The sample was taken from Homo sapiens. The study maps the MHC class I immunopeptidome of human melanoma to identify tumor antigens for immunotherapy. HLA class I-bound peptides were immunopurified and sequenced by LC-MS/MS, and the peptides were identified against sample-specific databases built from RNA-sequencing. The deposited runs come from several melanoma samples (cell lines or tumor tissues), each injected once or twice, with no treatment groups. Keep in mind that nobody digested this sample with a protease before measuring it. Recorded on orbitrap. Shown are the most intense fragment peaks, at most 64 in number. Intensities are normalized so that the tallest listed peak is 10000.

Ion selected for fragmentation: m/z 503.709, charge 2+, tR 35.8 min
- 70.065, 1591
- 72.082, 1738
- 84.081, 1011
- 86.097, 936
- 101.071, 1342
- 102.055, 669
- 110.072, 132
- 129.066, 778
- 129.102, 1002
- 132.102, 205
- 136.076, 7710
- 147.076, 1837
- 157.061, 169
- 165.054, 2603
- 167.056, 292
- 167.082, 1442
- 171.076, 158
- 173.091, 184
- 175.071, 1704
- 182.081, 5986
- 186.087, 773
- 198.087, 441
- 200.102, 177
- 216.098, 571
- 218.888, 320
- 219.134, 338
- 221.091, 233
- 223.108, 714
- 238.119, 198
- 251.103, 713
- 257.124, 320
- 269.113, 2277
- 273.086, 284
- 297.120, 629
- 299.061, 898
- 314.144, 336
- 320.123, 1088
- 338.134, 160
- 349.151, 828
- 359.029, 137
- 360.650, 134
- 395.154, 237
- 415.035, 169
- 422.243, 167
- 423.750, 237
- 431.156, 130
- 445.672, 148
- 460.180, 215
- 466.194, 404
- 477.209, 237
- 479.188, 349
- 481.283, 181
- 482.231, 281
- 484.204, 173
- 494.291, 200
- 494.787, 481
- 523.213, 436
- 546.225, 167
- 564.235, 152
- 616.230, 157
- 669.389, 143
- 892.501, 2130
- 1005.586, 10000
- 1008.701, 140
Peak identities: 101.071 [imm. Q]; 136.076 [imm. Y]; 147.076 [a2+]; 157.061 [b2-H2O+]; 175.071 [b2+]; 182.081 [y1+]; 251.103 [y2-H2O+]; 269.113 [y2+]; 314.144 [int. GQQ]; 320.123 [b3-H2O+]; 338.134 [b3+]; 349.151 [int. YGQ]; 395.154 [b4+]; 466.194 [y4-H2O+]; 477.209 [int. YGQQ]; 484.204 [y4+]; 523.213 [b5+]
Candidate: SSYGQQSSY
P(correct): 0.99
Other possibilities: none
Modified residues: none | Formula: C42H59N11O18 | Intensity explained: 43% | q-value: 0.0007 | Observed mass: 1005.403 Da | Order not fixed by the main ion series: Q6-S7